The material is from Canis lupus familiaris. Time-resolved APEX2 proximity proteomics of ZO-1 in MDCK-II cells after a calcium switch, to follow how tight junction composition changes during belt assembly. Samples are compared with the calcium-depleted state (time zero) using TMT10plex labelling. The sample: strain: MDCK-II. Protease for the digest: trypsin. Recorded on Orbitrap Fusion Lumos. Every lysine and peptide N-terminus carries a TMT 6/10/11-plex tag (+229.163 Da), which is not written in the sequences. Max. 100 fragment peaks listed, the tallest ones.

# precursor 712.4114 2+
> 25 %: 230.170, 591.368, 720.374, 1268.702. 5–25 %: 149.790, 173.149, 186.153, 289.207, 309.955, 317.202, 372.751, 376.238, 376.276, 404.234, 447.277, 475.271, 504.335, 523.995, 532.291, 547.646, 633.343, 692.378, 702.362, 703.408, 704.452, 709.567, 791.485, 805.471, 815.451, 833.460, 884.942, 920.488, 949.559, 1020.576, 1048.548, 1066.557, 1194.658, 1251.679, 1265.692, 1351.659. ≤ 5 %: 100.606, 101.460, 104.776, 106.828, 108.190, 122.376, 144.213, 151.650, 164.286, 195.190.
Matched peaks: 376.276 (y1 +K), 504.335 (y2 +Q), 591.368 (y3 +S), 704.452 (y4 +I), 791.485 (y5 +S), 949.559 (y7 +GT), 317.202 (b1 +S), 404.234 (b2 +S), 475.271 (b3 +A), 532.291 (b4 +G), 633.343 (b5 +T), 720.374 (b6 +S), 833.460 (b7 +I), 920.488 (b8 +S), 1048.548 (b9 +Q), 702.362 (b6-H2O), 815.451 (b7-H2O), 289.207 (a1), 376.238 (a2), 447.277 (a3), 692.378 (a6), 703.408 (prec-H2O++), 230.170 (tag ion)
Assignment: SSAGTSISQK
Confidence in the match: firm
Molecular formula: C54[13C]8H108N14[15N]2O21
Theoretical neutral mass: 1422.8084 Da
Mass error: -0.1 ppm
Share of listed intensity explained: 67%
Taxon: Canis lupus
Observed mass: 1422.808 Da
Stretches of unproven order: none